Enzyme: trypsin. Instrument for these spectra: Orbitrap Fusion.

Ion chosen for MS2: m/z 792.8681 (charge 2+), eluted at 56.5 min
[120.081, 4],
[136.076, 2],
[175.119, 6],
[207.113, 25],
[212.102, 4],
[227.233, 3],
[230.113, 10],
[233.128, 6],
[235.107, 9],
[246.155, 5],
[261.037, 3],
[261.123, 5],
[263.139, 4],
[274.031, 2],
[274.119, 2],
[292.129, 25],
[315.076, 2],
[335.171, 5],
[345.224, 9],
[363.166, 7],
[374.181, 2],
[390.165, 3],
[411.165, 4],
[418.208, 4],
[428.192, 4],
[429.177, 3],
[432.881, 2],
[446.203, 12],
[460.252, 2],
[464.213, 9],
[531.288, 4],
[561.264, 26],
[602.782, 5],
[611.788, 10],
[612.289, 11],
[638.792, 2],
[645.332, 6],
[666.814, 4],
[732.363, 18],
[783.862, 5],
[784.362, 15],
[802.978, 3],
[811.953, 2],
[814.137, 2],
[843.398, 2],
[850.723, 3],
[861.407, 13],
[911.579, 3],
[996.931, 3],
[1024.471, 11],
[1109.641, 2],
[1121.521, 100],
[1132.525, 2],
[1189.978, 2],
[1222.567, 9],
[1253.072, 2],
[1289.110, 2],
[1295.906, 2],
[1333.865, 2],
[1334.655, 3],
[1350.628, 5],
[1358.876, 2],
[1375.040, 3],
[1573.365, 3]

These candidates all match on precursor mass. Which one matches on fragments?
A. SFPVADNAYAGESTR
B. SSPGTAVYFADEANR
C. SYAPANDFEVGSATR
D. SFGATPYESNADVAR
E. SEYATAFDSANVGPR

The answer is D. Tally of matched b and y ions: 3 for A, 1 for B, 2 for C, 18 for D and 1 for E.

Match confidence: 0.99
Peak annotations:
mz,ion
120.081,imm. F
136.076,imm. Y
175.119,y1
207.113,a2
212.102,GAT-H2O internal
230.113,GAT internal
233.128,PY-CO internal
235.107,b2
246.155,y2
261.123,PY internal
274.119,b3-H2O
292.129,b3
335.171,a4
345.224,y3
363.166,b4
390.165,PYE internal
446.203,b5-H2O
460.252,y4
464.213,b5
531.288,y5
561.264,b6
602.782,y11-H2O²⁺
611.788,y11²⁺
612.289,y11²⁺ isotope
638.792,y12-NH3²⁺
645.332,y6
666.814,y13-H2O²⁺
732.363,y7
783.862,parent-H2O²⁺
843.398,y8-H2O
861.407,y8
1024.471,y9
1121.521,y10
1222.567,y11
1350.628,y13